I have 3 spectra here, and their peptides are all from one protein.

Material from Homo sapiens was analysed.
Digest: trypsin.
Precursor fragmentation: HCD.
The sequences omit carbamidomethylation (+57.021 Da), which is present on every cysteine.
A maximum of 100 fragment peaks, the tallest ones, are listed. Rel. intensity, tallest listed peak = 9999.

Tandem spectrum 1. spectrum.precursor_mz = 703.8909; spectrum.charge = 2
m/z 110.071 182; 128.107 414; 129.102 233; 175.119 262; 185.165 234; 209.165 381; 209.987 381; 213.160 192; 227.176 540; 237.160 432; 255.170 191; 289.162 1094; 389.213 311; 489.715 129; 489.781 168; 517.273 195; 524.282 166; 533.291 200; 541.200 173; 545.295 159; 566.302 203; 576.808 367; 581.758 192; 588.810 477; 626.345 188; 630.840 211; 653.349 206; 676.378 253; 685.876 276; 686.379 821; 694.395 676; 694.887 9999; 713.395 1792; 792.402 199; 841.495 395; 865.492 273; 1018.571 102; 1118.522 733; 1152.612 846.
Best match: (ac)-LVSSHKPVQNQK 99%
Identified fragments:
ion	m/z
immonium H	110.07
a1+	128.11
y1-H2O+	129.10
a2+	227.18
b2-H2O+	237.16
b2+	255.17
y3+	389.21
y8++	489.78
y4+	517.27
y9-H2O++	524.28
y9++	533.29
b5+	566.30
y10++	576.81
y11++	626.35
b11++	630.84
b6-H2O+	676.38
b6+	694.40
precursor-H2O++	694.89
y6+	713.40
y7+	841.50
b9+	1018.57
y10+	1152.61

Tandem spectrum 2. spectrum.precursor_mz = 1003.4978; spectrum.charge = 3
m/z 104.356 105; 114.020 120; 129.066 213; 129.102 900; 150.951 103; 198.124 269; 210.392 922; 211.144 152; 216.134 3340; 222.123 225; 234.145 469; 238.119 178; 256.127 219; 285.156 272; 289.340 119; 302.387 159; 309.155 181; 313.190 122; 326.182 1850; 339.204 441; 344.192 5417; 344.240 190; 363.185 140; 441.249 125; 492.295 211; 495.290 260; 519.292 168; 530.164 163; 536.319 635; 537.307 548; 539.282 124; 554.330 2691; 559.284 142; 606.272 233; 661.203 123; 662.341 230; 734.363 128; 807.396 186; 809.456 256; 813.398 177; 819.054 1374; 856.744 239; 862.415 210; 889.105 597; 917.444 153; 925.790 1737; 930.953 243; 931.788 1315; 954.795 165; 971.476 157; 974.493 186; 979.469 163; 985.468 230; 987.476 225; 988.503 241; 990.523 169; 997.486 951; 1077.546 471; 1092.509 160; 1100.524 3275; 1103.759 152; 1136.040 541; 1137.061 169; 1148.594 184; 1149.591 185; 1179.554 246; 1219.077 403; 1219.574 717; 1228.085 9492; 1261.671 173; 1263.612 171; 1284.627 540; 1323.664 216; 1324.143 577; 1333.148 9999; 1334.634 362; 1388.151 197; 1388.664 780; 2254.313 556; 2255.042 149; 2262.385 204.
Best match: SKQPLPSAPENNPEEELASKQKNEESK 99%
Identified fragments:
ion	m/z
y1-H2O+	129.10
b2-H2O+	198.12
PL internal	211.14
b2+	216.13
y2+	234.15
PSA-H2O internal	238.12
PSA internal	256.13
b3-H2O+	326.18
QPL internal	339.20
b3+	344.19
y3+	363.19
b4+	441.25
b5-H2O+	536.32
b5-NH3+	537.31
y9++	539.28
b5+	554.33
y5+	606.27
y6+	734.36
b8+	809.46
y7+	862.42
y24+++	889.11
b17++	930.95
y25+++	931.79
y26+++	974.49
y17++	987.48
y8+	990.52
precursor-H2O+++	997.49
y9+	1077.55
y19++	1100.52
y20++	1136.04
y10+	1148.59
b11+	1149.59
y21++	1179.55
y22-H2O++	1219.08
y22-NH3++	1219.57
y22++	1228.09
y11+	1261.67
y23++	1284.63
b24++	1323.66
y24-H2O++	1324.14
y24++	1333.15
y25-NH3++	1388.66

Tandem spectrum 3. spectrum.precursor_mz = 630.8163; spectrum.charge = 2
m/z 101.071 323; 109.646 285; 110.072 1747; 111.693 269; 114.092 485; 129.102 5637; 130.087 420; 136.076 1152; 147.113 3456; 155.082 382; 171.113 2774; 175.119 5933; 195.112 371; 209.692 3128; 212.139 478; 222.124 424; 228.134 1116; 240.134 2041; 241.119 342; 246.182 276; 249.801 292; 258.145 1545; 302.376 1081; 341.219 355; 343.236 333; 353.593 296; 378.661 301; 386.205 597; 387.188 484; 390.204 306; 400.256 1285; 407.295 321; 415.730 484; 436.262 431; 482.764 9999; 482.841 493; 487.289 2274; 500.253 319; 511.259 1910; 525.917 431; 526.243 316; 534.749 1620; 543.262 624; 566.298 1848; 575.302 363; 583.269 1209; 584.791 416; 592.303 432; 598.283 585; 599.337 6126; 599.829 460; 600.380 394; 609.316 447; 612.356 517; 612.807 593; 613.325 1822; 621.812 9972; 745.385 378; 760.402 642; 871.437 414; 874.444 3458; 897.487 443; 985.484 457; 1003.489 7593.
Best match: (ac)-SKENCISGPVK 99%
Identified fragments:
ion	m/z
y1-H2O+	129.10
y1-NH3+	130.09
y1+	147.11
b2-H2O+	240.13
b2-NH3+	241.12
y2+	246.18
b2+	258.15
y3+	343.24
b3+	387.19
y4+	400.26
y5+	487.29
y10++	566.30
y6+	600.38
precursor-H2O++	621.81
y7+	760.40
y8+	874.44
y9-H2O+	985.48
y9+	1003.49

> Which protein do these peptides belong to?
Aurora kinase A (AURKA, O14965).

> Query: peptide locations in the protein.
SKENCISGPVK (4-14), LVSSHKPVQNQK (64-75), SKQPLPSAPENNPEEELASKQKNEESK (98-124).

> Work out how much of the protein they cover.
covered=50; length=403 residues; coverage=12%